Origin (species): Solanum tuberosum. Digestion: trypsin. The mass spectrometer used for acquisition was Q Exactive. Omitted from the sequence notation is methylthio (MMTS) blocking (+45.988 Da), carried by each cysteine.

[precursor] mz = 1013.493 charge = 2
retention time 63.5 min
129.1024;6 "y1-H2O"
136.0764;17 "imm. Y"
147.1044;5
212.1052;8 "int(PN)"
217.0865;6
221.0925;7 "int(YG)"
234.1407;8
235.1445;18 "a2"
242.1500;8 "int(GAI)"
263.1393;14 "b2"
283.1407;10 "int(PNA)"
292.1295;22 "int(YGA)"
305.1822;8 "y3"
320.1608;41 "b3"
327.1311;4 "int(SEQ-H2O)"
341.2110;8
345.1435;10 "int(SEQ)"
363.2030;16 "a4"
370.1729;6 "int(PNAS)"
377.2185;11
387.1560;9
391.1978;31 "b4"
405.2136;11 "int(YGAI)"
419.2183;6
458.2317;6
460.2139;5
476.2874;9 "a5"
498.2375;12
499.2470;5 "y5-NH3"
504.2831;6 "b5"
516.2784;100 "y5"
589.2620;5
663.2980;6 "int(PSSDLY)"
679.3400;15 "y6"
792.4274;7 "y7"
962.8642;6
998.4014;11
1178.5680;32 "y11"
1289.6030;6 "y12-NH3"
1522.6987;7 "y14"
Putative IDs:
#1 VYGAISEQPSSDLYPNASK: secure
PTMs: none | Elemental formula: C89H136N22O32 | Matched intensity: 81% | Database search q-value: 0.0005 | Observed mass: 2024.971 Da | Stretches of unproven order: V1-Y2, S6-Q8, P9-D12, P15-N16, A17-K19